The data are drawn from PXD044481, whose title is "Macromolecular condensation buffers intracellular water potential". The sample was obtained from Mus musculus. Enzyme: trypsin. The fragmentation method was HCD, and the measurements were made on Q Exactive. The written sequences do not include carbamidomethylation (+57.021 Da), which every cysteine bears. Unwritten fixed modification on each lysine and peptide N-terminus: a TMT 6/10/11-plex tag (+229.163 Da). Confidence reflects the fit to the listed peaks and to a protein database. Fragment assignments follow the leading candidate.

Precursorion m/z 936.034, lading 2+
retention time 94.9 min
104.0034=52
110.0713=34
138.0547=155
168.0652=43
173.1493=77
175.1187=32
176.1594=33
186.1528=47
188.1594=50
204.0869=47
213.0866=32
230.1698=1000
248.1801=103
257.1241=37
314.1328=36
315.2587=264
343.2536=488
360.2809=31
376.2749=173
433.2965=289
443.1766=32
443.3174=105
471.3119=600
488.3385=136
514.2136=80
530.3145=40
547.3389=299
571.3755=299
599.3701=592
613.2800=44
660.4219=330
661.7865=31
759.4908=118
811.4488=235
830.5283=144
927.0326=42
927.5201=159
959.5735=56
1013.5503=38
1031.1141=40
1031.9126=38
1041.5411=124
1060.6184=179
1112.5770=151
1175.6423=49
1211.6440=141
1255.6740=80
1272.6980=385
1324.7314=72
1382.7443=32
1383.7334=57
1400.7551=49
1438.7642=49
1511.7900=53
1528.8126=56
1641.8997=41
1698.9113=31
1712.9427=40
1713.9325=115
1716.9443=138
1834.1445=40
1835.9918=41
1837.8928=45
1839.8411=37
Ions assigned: 213.0866 = int. PD | 230.1698 = tag ion | 257.1241 = int. QQ | 314.1328 = int. PDT | 315.2587 = a1 | 343.2536 = b1 | 376.2749 = y1 | 433.2965 = y2 | 443.1766 = int. PDTE | 443.3174 = a2 | 471.3119 = b2 | 514.2136 = int. PDTEA | 530.3145 = y3-NH3 | 547.3389 = y3 | 571.3755 = a3 | 599.3701 = b3 | 613.2800 = int. PDTEAV | 660.4219 = y4 | 759.4908 = y5 | 811.4488 = b5 | 830.5283 = y6 | 927.0326 = precursor-H2O++ | 927.5201 = precursor-NH3++ | 959.5735 = y7 | 1013.5503 = a7 | 1041.5411 = b7 | 1060.6184 = y8 | 1112.5770 = b8 | 1175.6423 = y9 | 1211.6440 = b9 | 1255.6740 = y10-NH3 | 1272.6980 = y10 | 1324.7314 = b10 | 1382.7443 = y11-H2O | 1383.7334 = y11-NH3 | 1400.7551 = y11 | 1438.7642 = b11 | 1511.7900 = y12-NH3 | 1528.8126 = y12
Candidate peptides:
1) LQQPDTEAVLNGK | 99%
PTMs: only the fixed ones
Elemental formula: C76[13C]8H141N19[15N]2O26
Calculated mass: 1870.0566 Da
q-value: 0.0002
Observed mass: 1870.053 Da
Order taken from the database: none